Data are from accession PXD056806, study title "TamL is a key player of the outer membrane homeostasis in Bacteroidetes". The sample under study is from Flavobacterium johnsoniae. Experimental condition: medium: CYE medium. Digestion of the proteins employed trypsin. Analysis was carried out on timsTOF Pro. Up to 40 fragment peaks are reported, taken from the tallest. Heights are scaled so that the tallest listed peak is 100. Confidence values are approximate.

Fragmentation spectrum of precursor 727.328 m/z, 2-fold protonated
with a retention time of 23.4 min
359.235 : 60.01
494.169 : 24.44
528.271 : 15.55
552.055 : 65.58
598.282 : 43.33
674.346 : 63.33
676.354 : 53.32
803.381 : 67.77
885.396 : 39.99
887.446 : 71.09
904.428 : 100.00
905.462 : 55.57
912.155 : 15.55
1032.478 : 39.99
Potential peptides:
- EEYQTEEGEALR (confidence 0.99)
Mods: none; Calculated monoisotopic mass: 1452.6369 Da; Share of listed intensity explained: 55%; Bond coverage: 6 of 11; Residues whose order the peaks leave open: E7-E9, A10-R12
Explained peaks: {"y8": 904.43, "y7": 803.38, "y6": 674.35, "y3": 359.24, "y10 2+": 598.28, "y9": 1032.48, "y5-NH3": 528.27}